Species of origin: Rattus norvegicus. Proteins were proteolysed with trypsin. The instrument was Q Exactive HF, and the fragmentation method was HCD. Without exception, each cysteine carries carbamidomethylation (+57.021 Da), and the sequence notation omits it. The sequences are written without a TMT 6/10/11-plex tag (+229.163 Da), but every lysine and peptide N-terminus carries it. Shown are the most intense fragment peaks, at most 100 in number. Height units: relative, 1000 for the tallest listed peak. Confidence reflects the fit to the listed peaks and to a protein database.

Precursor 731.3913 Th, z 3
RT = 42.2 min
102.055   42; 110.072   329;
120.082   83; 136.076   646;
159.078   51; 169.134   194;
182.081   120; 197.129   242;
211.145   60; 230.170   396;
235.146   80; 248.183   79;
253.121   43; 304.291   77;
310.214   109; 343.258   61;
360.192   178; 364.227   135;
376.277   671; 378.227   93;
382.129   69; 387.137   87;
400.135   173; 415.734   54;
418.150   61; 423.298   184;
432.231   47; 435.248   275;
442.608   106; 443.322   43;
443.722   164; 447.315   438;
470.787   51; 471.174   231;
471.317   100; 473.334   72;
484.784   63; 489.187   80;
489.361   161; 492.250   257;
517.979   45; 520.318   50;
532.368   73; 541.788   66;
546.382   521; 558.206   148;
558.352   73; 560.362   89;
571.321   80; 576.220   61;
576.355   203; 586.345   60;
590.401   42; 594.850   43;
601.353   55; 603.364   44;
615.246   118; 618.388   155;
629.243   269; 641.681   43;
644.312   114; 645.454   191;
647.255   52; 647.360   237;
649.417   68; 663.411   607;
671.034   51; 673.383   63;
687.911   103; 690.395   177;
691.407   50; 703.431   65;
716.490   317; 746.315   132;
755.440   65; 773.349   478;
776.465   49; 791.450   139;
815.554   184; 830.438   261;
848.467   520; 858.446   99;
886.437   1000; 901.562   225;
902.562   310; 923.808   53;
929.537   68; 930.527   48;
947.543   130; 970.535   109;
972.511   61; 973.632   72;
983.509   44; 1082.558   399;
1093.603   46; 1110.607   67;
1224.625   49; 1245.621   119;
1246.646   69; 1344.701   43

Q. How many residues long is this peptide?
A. 16 residues long.

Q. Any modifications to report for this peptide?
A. No modifications to list.

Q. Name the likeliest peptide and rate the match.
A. DSPDELPVYVGTNEAK
Reliability: 0.99

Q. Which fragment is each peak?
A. immonium E at 102.06; immonium Y at 136.08; whole tag at 230.17; int LPV at 310.21; int PVY at 360.19; y1 at 376.28; y6-H2O²⁺ at 415.73; b2 at 432.23; y2 at 447.32; y3-H2O at 558.35; y3 at 576.36; b4 at 644.31; y4-NH3 at 673.38; y4 at 690.40; b5 at 773.35; y5 at 791.45; y6 at 848.47; a6 at 858.45; b6 at 886.44; y7-H2O at 929.54; y7-NH3 at 930.53; y7 at 947.54; b8 at 1082.56; y8 at 1110.61; b9 at 1245.62; b10 at 1344.70

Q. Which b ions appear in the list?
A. b2, b4, b5, b6, b8, b9 and b10.

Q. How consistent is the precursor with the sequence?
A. The deviation from the calculated m/z of 731.3878 is +4.9 ppm.

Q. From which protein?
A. Histone PARylation factor 1 (Hpf1, A0A8I6AFC5), residues 134 to 149 (other genes whose proteins hold it: 1).